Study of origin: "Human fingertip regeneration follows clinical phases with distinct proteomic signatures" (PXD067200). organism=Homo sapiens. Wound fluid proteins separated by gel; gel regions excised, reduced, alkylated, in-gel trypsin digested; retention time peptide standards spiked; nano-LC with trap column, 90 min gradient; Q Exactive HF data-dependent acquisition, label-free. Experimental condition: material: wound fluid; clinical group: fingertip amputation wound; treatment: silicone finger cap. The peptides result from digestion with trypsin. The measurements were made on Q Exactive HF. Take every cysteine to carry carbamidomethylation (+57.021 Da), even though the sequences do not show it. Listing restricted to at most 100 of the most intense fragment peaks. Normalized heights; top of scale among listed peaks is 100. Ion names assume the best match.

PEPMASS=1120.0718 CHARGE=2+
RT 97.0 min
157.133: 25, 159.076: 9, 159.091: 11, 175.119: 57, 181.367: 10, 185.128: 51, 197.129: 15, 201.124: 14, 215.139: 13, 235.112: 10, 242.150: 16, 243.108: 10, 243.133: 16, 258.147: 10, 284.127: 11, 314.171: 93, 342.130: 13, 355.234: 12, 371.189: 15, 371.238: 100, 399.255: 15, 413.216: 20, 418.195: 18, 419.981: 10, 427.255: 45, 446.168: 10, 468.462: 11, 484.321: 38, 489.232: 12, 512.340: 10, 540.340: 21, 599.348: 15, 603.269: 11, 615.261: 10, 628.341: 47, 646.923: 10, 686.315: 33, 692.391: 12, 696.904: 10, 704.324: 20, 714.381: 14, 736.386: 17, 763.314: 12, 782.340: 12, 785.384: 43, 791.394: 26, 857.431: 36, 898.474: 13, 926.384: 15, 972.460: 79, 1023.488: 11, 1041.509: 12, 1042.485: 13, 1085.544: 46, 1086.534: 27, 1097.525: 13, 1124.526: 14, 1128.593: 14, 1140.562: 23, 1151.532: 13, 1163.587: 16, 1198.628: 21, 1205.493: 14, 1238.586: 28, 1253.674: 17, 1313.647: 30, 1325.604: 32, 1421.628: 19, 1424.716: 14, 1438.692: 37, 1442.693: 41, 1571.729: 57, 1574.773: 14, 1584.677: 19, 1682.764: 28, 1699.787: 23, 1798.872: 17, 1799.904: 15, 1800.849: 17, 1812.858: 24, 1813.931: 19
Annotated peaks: 175.119 = y1 +R, 371.238 = y3 +PV, 484.321 = y4 +I, 599.348 = y5 +D, 714.381 = y6 +D, 857.431 = y7 +E(me), 972.460 = y8 +D, 1085.544 = y9 +I, 1198.628 = y10 +L, 1313.647 = y11 +D, 1442.693 = y12 +E, 1571.729 = y13 +E, 1699.787 = y14 +Q, 1812.858 = y15 +L, 185.128 = b2 +AL, 314.171 = b3 +E, 427.255 = b4 +I, 540.340 = b5 +L, 1041.509 = b9, 1682.764 = y14-NH3, 1023.488 = b9-H2O, 157.133 = a2, 399.255 = a4, 512.340 = a5, 197.129 = PV internal, 215.139 = LE-CO internal, 242.150 = LQ internal, 243.133 = LE internal, 355.234 = ILQ internal, 371.189 = LQE internal
First choice: ALEILQEEDLIDE(me)DDIPVR
Certainty: fairly confident, 85%
Lower-ranked matches: -
Molecular formula: C97H159N23O37 | Calculated monoisotopic mass: 2238.1267 Da | Precursor mass error: +1.0 ppm | Share of listed intensity explained: 53% | Backbone bonds with an ion: 16 of 18